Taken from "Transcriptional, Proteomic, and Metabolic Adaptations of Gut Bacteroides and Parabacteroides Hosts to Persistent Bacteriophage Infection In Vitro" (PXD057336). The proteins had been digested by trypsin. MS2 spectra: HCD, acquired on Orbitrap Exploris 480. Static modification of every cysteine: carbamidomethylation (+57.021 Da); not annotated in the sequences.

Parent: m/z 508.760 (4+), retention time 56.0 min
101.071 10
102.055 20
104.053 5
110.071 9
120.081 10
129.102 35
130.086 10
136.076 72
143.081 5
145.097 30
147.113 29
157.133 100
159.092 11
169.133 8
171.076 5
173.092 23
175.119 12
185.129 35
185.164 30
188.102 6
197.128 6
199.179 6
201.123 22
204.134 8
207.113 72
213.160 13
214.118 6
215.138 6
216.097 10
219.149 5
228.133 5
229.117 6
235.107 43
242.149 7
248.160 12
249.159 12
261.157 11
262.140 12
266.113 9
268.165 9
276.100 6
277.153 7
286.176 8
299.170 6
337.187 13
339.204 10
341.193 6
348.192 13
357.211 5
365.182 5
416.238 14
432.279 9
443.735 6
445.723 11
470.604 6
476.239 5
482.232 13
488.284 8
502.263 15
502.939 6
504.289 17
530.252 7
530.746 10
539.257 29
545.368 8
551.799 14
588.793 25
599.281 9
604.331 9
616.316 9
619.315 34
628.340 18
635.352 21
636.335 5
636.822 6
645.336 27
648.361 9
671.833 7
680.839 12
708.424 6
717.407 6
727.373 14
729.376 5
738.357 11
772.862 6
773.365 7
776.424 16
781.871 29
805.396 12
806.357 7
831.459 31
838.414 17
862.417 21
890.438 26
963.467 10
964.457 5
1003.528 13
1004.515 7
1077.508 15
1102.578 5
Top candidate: ALTALSDEEVIYKEEHGK
Confidence in the match: confident
Chemical formula: C89H142N22O32
Intensity explained: 39%
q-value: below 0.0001
Observed mass: 2031.011 Da
Annotation: 102.055 immonium E, 110.071 immonium H, 129.102 y1-H2O+, 130.086 y1-NH3+, 136.076 immonium Y, 147.113 y1+, 157.133 a2+, 185.129 b2+, 204.134 y2+, 268.165 b3-H2O+, 286.176 b3+, 339.204 b4-H2O+, 341.193 y3+, 357.211 b4+, 445.723 y7++, 502.263 y8++, 551.799 y9++, 599.281 y5+, 616.316 y10++, 671.833 y11-H2O++, 680.839 y11++, 727.373 y6+, 738.357 y12++, 772.862 y13-H2O++, 773.365 y13-NH3++, 781.871 y13++, 838.414 y14++, 890.438 y7+, 1003.528 y8+, 1102.578 y9+